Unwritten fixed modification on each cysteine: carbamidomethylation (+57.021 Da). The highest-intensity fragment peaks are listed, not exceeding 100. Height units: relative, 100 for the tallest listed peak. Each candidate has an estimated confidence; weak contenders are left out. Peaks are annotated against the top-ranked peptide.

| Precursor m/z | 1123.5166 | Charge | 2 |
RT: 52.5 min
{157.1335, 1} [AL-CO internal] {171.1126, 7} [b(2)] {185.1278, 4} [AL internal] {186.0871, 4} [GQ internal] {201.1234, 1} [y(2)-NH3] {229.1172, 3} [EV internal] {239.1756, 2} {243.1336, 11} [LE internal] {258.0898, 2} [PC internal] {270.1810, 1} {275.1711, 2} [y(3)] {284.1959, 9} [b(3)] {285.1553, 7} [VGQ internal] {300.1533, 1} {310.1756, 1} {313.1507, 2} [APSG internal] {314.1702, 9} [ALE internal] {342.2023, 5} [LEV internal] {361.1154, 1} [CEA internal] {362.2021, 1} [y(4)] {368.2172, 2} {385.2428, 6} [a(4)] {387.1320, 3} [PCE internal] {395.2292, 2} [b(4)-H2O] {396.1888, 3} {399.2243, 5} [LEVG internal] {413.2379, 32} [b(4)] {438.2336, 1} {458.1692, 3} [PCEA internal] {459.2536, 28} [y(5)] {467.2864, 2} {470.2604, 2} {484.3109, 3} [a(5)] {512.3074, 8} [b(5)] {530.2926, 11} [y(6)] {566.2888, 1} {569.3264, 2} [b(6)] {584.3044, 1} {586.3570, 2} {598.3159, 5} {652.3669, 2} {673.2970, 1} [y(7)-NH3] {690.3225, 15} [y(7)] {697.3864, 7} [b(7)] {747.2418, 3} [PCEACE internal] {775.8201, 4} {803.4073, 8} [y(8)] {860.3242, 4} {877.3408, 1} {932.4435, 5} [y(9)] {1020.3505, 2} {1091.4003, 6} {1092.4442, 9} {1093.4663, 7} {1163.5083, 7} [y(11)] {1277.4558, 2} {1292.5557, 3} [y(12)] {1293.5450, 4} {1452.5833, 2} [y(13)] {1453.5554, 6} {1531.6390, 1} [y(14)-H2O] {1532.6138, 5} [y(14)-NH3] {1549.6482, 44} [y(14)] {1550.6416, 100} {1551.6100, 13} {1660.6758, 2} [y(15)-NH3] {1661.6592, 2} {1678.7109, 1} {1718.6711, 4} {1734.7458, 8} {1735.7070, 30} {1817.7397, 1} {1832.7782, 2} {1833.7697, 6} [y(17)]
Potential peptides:
1. VALEVGQPCEACELCAPSGAK (0.99)
Theoretical neutral mass: 2245.0177 Da | Explained intensity: 55% | Bond coverage: 16 of 20 | Protein: Enoyl reductase (ER) domain-containing protein (SMACR_06812, A0A8S8ZI93) | Taxon: Sordaria macrospora | Observed mass: 2245.019 Da

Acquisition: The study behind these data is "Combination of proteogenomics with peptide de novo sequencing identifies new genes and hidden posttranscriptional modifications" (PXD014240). Sample species: Sordaria macrospora. Conditions of this sample: strain: R19027 (wild type); genotype: wild type; genome: PRJNA391581; material: mycelium; time: 7 days; medium: BMM liquid medium; method: trypsin digestion, pH 8. Proteolysis: trypsin.